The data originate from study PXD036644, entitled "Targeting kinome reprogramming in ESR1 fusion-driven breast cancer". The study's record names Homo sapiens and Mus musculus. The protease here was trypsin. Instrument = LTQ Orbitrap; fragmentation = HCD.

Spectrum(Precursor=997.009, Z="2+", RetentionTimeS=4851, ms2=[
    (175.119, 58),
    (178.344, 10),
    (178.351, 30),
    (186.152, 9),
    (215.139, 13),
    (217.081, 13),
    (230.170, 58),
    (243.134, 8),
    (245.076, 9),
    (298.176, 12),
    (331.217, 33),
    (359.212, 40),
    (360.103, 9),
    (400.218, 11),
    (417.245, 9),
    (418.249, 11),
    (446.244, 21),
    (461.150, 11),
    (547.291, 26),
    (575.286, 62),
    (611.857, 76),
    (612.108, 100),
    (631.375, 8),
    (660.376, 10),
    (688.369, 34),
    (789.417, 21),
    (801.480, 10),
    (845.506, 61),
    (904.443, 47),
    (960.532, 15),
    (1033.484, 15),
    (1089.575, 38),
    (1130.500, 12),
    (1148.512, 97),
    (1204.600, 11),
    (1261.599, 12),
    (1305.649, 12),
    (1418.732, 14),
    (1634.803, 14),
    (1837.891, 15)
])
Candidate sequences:
  (+229.16)-ESELTDEDITTILER [0.99]
Chemical formula: C81[13C]4H142N19[15N]O34 | Matched intensity: 76% | Bonds covered: 12 of 14 | From protein: SWI/SNF-related matrix-associated actin-dependent regulator of chromatin subfamily A member 1 (SMARCA1, P28370) | Residues: 669-683 | Species: Homo sapiens | Precursor neutral mass: 1992.003 Da | Stretches of unproven order: T11-I12, L13-E14
Matched peaks:
b8 1148.512
b3 575.286
y7 845.506
tag ion 230.170
y1 175.119
b6 904.443
b1 359.212
y9 1089.575
b4 688.369
a1 331.217
a3 547.291
b5 789.417
b2 446.244
b7 1033.484
y8 960.532
y14 1634.803
y12 1418.732
internal-SE 217.081
internal-LT 215.139
y11 1305.649
b9 1261.599
b8-H2O 1130.500
internal-TDED 461.150
y10 1204.600
a2 418.249
y3-NH3 400.218
a4 660.376
internal-DE 245.076
y3 417.245
internal-DED 360.103
internal-EL 243.134
y5 631.375